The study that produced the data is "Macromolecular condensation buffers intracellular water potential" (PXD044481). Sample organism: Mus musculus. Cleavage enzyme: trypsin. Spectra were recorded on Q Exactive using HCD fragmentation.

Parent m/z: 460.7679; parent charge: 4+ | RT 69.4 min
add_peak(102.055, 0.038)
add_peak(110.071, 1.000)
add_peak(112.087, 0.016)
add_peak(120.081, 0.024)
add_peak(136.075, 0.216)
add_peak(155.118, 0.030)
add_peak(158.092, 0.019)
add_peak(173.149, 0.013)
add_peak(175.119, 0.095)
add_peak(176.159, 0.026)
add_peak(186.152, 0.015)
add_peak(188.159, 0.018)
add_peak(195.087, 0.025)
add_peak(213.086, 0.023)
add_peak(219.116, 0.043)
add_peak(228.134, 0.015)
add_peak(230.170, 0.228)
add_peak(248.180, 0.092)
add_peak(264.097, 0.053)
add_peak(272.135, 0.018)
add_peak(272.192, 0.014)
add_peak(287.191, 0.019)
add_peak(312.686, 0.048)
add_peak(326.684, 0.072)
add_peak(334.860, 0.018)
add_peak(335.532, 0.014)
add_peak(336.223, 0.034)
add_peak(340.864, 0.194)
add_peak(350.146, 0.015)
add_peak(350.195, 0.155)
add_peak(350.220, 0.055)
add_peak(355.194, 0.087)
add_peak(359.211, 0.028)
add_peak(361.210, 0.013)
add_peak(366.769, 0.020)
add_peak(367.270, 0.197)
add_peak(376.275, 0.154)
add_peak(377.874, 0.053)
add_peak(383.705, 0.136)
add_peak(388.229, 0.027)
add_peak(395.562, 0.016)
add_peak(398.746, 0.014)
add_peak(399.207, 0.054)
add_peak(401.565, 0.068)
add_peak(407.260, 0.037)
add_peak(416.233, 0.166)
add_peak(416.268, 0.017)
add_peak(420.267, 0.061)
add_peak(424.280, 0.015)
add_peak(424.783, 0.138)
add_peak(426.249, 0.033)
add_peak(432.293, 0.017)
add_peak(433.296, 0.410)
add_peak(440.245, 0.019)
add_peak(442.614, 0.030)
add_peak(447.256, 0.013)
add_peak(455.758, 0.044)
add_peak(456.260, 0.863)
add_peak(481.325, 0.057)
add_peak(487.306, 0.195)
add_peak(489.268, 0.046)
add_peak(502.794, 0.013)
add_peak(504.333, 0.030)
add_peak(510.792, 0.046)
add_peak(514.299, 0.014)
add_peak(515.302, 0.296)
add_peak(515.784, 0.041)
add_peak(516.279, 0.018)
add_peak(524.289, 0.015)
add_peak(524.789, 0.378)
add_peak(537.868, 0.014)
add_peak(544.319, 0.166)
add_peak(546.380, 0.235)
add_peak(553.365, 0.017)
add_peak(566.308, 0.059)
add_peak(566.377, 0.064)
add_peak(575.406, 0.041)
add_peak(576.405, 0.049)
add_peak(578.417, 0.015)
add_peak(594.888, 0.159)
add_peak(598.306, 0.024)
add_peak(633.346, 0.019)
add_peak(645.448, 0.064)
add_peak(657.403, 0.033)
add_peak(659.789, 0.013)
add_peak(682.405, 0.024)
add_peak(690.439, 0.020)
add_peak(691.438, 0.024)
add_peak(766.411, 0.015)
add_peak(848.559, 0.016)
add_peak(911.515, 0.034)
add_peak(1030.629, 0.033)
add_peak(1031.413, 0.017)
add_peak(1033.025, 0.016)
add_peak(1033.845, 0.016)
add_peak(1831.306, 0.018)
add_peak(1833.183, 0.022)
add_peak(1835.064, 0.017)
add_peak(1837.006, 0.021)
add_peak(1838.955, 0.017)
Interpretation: [TMT6plex]-LRAEPDHM[Oxidation]VLGK[TMT6plex]
Confidence: very high
Modifications: a TMT 6/10/11-plex tag on the N-terminus, oxidation on M8 and a TMT 6/10/11-plex tag on K12 | Elemental formula: C75[13C]8H140N20[15N]2O22S | Matched intensity: 50% | Protein match: Isoleucine--tRNA ligase, cytoplasmic (Iars1, Q8BU30) | Position in protein: 892-903 | Organism: Mus musculus | Neutral mass: 1839.042 Da
Fragment assignments: Imm-E at 102.055; Imm-H at 110.071; Imm-R-NH3 at 112.087; internal PD at 213.086; tag ion at 230.170; internal PDH at 350.146; b7^3 at 350.195; b4^2 at 350.220; y1 at 376.275; y5-NH3^2 at 388.229; b5^2 at 398.746; b8^3 at 399.207; y2-NH3 at 416.268; y2 at 433.296; b6-H2O^2 at 447.256; b6^2 at 456.260; b7-H2O^2 at 515.784; b7-NH3^2 at 516.279; b7^2 at 524.789; y3 at 546.380; b3-NH3 at 553.365; b8^2 at 598.306; y4 at 645.448; b4-NH3 at 682.405; b6 at 911.515